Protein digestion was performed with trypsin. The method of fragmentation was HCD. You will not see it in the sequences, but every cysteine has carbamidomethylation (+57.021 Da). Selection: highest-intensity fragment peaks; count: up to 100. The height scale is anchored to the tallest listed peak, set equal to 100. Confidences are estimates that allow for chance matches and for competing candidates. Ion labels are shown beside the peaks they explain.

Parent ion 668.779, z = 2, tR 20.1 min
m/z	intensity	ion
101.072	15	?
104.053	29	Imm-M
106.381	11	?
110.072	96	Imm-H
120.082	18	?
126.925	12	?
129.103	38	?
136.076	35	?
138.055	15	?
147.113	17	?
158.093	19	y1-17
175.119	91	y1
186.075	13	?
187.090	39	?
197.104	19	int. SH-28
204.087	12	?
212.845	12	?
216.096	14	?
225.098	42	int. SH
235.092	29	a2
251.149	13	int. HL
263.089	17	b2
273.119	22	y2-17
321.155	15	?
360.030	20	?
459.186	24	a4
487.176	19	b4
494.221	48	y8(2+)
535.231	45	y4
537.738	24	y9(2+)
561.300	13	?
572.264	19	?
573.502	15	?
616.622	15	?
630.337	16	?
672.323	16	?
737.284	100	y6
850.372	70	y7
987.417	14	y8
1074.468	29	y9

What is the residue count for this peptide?
The peptide has 11 residues.

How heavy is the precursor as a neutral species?
Evaluating 2 × (m/z − 1.00728) gives 1335.543 Da.

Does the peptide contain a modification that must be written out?
No.

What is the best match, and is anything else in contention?
MMSHLSDNMDR
Conf.: 0.99
Alternatives: none

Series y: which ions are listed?
y1, y4, y6, y7, y8 and y9.

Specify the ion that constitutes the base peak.
m/z 737.284 represents y6, namely the last 6 residues (SDNMDR), charge 1+.

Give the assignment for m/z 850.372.
Assignment for m/z 850.372: y7, i.e. the last 7 residues (LSDNMDR), charge 1+.